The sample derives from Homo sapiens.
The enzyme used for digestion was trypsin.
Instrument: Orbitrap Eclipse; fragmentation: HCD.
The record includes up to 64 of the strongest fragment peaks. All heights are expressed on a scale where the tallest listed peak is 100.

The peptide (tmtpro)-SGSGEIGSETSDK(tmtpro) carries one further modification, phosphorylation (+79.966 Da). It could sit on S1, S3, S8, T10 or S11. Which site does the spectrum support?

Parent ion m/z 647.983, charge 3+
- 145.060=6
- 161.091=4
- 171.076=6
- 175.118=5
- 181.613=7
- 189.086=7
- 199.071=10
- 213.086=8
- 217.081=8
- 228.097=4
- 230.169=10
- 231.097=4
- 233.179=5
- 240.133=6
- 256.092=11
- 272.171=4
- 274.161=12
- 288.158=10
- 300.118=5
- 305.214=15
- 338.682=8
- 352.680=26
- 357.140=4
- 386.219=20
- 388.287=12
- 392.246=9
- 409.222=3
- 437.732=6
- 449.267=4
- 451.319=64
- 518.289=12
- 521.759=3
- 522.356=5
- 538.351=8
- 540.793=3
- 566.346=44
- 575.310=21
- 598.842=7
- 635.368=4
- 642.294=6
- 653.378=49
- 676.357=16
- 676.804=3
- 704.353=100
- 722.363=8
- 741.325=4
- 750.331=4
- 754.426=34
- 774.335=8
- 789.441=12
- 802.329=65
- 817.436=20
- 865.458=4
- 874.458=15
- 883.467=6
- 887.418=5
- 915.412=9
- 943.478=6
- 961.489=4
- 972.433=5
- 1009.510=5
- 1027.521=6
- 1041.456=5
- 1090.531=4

Putting the modification on S3 matches b1 at 392.246 and b2 at 449.267; putting it on S1 does not. Judged by b5 at 802.329, b6 at 915.412 and y7 at 1027.521, the fit is to S3 and not to S8. The signal assigned to y4 at 754.426, b5 at 802.329 and b6 at 915.412 is compatible with S3 and not with T10. The site is S3, and the peptide is written (tmtpro)-SGS(ph)GEIGSETSDK(tmtpro).

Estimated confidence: 99%
Fragment assignments: 145.060 GS internal | 161.091 TS-CO internal | 171.076 TS-H2O internal | 189.086 TS internal | 199.071 SE-H2O internal | 213.086 ET-H2O internal | 217.081 SE internal | 231.097 ET internal | 305.214 intact tag | 392.246 b1 | 449.267 b2 | 451.319 y1 | 518.289 b3-H3PO4 | 566.346 y2 | 575.310 b4-H3PO4 | 635.368 y3-H2O | 653.378 y3 | 704.353 b5-H3PO4 | 754.426 y4 | 774.335 a5 | 802.329 b5 | 817.436 b6-H3PO4 | 865.458 y5-H2O | 874.458 b7-H3PO4 | 883.467 y5 | 887.418 a6 | 915.412 b6 | 961.489 b8-H3PO4 | 972.433 b7 | 1009.510 y7-H2O | 1027.521 y7 | 1041.456 b8-H2O | 1090.531 b9-H3PO4